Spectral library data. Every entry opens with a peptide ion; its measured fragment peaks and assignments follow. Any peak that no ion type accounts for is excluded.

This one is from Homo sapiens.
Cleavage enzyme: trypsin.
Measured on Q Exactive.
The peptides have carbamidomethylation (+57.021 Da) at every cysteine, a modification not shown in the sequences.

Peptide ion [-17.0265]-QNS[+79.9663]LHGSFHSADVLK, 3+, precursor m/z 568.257
Peak: 120.0811 / 9 "immonium F"
Peak: 129.1025 / 26 "y1-H2O"
Peak: 130.0866 / 35 "y1-NH3"
Peak: 147.1130 / 34 "y1"
Peak: 159.0769 / 1 "int. SA"
Peak: 195.0882 / 3 "int. HG"
Peak: 208.0708 / 3 "b2-H2O"
Peak: 225.0984 / 1 "int. HS"
Peak: 226.0824 / 1 "b2"
Peak: 242.1868 / 2 "y2-H2O"
Peak: 260.1972 / 14 "y2"
Peak: 274.1031 / 11 "int. SAD"
Peak: 282.1218 / 1 "int. HGS"
Peak: 286.1395 / 2 "int. ADV"
Peak: 295.1035 / 5 "b3-H3PO4"
Peak: 359.2643 / 9 "y3"
Peak: 373.1722 / 6 "int. SADV"
Peak: 376.2085 / 3 "y7-H2O^2"
Peak: 385.2144 / 6 "y7^2"
Peak: 393.0814 / 1 "b3"
Peak: 408.1884 / 2 "b4-H3PO4"
Peak: 429.1894 / 3 "int. HGSF"
Peak: 474.2919 / 2 "y4"
Peak: 487.2190 / 11 "b9-H3PO4^2"
Peak: 530.7310 / 4 "b10-H3PO4^2"
Peak: 535.6002 / 9 "p-H3PO4^3"
Peak: 545.2479 / 11 "b5-H3PO4"
Peak: 545.3310 / 6 "y5"
Peak: 566.2487 / 5 "b11-H3PO4^2"
Peak: 570.7161 / 1 "b10-H2O^2"
Peak: 590.3002 / 2 "y11-H2O^2"
Peak: 599.3066 / 9 "y11^2"
Peak: 602.2681 / 5 "b6-H3PO4"
Peak: 623.7656 / 100 "b12-H3PO4^2"
Peak: 632.3612 / 25 "y6"
Peak: 643.2180 / 2 "b5"
Peak: 663.7496 / 6 "b12-H2O^2"
Peak: 672.7528 / 19 "b12^2"
Peak: 689.3025 / 9 "b7-H3PO4"
Peak: 769.4202 / 5 "y7"
Peak: 836.3696 / 11 "b8-H3PO4"
Peak: 916.3402 / 2 "b8-H2O"
Peak: 973.4255 / 2 "b9-H3PO4"
Peak: 1003.5230 / 1 "y9"
Peak: 1060.5334 / 2 "y10"
Confidence: 0.99

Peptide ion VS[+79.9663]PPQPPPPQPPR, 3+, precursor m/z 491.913
Peak: 175.1187 / 27 "y1"
Peak: 272.1708 / 10 "y2"
Peak: 346.1982 / 36 "y6^2"
Peak: 352.1947 / 10 "y3-NH3"
Peak: 369.2237 / 31 "y3"
Peak: 394.7242 / 10 "y7^2"
Peak: 443.2474 / 29 "y8^2"
Peak: 461.1834 / 7 "b4"
Peak: 588.3137 / 43 "b6-H3PO4"
Peak: 589.2338 / 11 "b5"
Peak: 594.3349 / 100 "y5"
Peak: 691.3918 / 78 "y6"
Peak: 788.4443 / 34 "y7"
Confidence: 0.99